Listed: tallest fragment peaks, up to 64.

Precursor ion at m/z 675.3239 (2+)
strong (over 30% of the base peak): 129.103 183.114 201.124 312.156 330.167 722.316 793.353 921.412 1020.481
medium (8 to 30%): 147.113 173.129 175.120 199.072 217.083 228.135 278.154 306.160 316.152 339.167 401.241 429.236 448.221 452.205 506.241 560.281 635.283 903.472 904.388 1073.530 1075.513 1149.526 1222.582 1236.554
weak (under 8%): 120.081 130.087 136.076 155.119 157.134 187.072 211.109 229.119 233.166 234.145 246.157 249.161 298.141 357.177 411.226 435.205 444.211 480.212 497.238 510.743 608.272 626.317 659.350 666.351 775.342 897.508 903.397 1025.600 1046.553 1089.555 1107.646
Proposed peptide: LSEVQASEAEMR
Posterior probability: 99%
Competing matches: none in contention
PTMs: none
Molecular formula: C54H92N16O22S
Monoisotopic mass: 1348.6293 Da
Precursor error: +2.9 ppm
Share of listed intensity explained: 76%
Bond coverage: 11 of 11
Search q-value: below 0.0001
Source protein: Probable ATP-dependent RNA helicase DHX37 (DHX37, Q8IY37)
Protein's organism: Homo sapiens
Residues whose order the peaks leave open: none
Fragment assignments:
mz,ion
921.412,y8
793.353,y7
722.316,y6
312.156,b3-H2O
330.167,b3
1020.481,y9
183.114,b2-H2O
201.124,b2
306.160,y2
904.388,y8-NH3
506.241,y4
316.152,internal SEV
173.129,a2
175.120,y1
1149.526,y10
217.083,internal SE
635.283,y5
401.241,a4
429.236,b4
228.135,internal VQ
1236.554,y11
452.205,y8-H2O^2
199.072,internal SE-H2O
339.167,internal EVQ-H2O
435.205,y3
903.397,y8-H2O
211.109,internal EV-H2O
229.119,internal EV
411.226,b4-H2O
444.211,internal SEVQ
510.743,y9^2
357.177,internal EVQ
298.141,internal SEV-H2O
775.342,y7-H2O

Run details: The sample originates from Homo sapiens. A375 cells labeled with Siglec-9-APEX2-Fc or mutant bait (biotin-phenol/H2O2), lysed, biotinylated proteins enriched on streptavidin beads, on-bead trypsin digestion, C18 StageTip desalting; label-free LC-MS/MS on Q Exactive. Conditions of this sample: strain: A375 melanoma cell line; material: cells; extract: streptavidin enrichment of biotinylated proteins. The peptides result from digestion with trypsin. The measurements used Q Exactive as the mass spectrometer and HCD for fragmentation.